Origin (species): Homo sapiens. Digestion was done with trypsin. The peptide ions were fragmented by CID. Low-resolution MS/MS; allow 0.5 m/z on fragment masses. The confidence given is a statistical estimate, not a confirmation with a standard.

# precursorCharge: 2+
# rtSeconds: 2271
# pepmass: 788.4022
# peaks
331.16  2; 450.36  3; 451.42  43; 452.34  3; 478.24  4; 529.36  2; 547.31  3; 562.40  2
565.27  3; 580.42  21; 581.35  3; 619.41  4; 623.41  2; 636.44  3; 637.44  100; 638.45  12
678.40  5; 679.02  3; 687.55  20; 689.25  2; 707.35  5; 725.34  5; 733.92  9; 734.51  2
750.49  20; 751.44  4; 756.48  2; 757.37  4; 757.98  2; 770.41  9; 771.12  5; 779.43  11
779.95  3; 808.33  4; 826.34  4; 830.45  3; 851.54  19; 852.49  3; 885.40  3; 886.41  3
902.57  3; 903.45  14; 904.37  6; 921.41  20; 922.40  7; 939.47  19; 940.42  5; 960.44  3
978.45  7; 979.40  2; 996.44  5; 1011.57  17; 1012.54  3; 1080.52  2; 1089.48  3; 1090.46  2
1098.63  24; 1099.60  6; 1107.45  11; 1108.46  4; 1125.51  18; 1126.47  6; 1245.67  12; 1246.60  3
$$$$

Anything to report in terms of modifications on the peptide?
Yes. Modification list: carbamidomethylation on C6 and a TMTpro tag on K11.

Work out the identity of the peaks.
331.16 → b3
450.36 → a4
451.42 → y1
452.34 → y1 isotope
478.24 → b4
547.31 → b5-H2O
562.40 → y2-H2O
565.27 → b5
580.42 → y2
581.35 → y2 isotope
619.41 → y3-H2O
623.41 → y8++
637.44 → y3
638.45 → y3 isotope
687.55 → y9++
707.35 → b6-H2O
725.34 → b6
750.49 → y4
751.44 → y4 isotope
779.43 → p-H2O++
808.33 → b7-H2O
826.34 → b7
851.54 → y5
852.49 → y5 isotope
921.41 → b8-H2O
939.47 → b8
940.42 → b8 isotope
978.45 → b9-H2O
996.44 → b9
1011.57 → y6
1012.54 → y6 isotope
1080.52 → y7-H2O
1098.63 → y7
1099.60 → y7 isotope
1107.45 → b10-H2O
1125.51 → b10
1126.47 → b10 isotope
1245.67 → y8
1246.60 → y8 isotope

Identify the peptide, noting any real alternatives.
TTQFSC[+57.0215]TLGEK[+304.2071] (99%)

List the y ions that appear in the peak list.
y1, y2, y3, y4, y5, y6, y7, y8 and y9.

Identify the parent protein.
Fatty acid-binding protein 5 (FABP5, Q01469), residues 62 to 72.

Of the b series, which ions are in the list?
b3, b4, b5, b6, b7, b8, b9 and b10.